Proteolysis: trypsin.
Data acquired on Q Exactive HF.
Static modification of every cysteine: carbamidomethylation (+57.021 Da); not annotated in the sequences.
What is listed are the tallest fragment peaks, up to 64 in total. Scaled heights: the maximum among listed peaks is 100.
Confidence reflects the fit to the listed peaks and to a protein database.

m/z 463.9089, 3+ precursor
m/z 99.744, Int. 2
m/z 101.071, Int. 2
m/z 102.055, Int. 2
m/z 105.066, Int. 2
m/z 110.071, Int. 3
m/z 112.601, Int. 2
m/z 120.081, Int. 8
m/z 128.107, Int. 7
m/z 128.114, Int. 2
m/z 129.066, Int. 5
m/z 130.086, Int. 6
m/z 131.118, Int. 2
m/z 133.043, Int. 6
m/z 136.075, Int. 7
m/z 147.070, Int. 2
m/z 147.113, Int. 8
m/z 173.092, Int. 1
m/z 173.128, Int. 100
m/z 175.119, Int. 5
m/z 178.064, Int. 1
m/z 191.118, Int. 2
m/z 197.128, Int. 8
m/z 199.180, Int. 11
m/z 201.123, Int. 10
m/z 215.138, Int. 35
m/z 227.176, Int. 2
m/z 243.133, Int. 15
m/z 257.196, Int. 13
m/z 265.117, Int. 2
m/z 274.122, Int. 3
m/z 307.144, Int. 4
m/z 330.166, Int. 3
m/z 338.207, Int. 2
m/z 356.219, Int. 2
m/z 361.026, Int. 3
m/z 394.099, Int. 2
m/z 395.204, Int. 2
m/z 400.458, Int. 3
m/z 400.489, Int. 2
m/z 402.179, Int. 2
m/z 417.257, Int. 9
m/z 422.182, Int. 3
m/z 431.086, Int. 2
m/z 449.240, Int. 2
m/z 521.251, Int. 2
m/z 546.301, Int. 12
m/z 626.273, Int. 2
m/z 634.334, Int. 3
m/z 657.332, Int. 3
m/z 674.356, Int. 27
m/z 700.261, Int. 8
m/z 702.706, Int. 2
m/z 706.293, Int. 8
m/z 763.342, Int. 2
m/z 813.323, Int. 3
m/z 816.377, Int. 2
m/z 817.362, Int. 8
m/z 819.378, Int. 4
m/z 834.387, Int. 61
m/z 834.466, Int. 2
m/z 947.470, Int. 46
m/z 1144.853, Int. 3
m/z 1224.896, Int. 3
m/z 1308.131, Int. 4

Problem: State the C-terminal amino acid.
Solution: Lysine, symbol K.

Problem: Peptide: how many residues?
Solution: 11 residues in total.

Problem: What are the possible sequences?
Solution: SIEIICQENRK
Estimated probability: 99%

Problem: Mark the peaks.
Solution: imm Q = 101.071, imm E = 102.055, y1-NH3 = 130.086, imm C(cam) = 133.043, y1 = 147.113, a2 = 173.128, internal II-CO = 199.180, b2 = 201.123, internal IE-CO = 215.138, internal II = 227.176, internal IE = 243.133, internal IC = 274.122, b3 = 330.166, internal IEI-H2O = 338.207, internal IEI = 356.219, internal ICQ = 402.179, y3 = 417.257, y4 = 546.301, y5-NH3 = 657.332, y5 = 674.356, y6-H2O = 816.377, y6-NH3 = 817.362, y6 = 834.387, y7 = 947.470

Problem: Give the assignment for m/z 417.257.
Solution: m/z 417.257: y3, the last 3 residues (NRK), charge 1+.

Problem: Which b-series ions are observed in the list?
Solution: b2 and b3.